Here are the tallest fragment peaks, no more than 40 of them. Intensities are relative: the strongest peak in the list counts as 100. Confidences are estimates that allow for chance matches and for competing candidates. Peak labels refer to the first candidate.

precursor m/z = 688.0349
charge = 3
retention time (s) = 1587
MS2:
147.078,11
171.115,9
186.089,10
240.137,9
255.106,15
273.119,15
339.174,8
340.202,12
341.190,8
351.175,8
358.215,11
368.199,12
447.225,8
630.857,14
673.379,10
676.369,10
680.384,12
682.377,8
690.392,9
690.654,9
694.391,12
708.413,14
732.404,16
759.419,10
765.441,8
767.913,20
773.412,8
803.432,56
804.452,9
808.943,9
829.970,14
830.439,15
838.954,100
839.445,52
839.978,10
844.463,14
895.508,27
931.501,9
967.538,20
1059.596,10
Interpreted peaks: LG internal 171.115 | b3 186.089 | b4-H2O 255.106 | b4 273.119 | b5-H2O 368.199 | y4 447.225 | y12-NH3²⁺ 673.379 | precursor-NH3³⁺ 682.377 | y13²⁺ 732.404 | y14-NH3²⁺ 759.419 | y14²⁺ 767.913 | y15²⁺ 803.432 | y16-H2O²⁺ 829.970 | y16-NH3²⁺ 830.439 | y16²⁺ 838.954 | y17²⁺ 895.508 | y8 931.501 | y19²⁺ 967.538 | y9 1059.596
Rank 1: GAGSIAAATGFVKKDQLGKNE (confident, 99%)
Modifications: none | Formula: C89H148N26O30 | Precursor mass error: -1.3 ppm | Bond coverage: 10 of 20 | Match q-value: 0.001 | Protein match: Alpha-synuclein (SNCA, P37840) | Location: 84-104 | Protein's organism: Homo sapiens | Observed mass: 2061.083 Da

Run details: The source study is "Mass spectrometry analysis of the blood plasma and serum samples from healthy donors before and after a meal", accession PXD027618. The sample is from Homo sapiens. Sample conditions: material: blood serum; clinical group: healthy; extract: endogenous peptides (below 10 kDa ultrafiltrate, C18 desalted). There was no protease digestion in this experiment. The mass spectrometer used for acquisition was Q Exactive HF.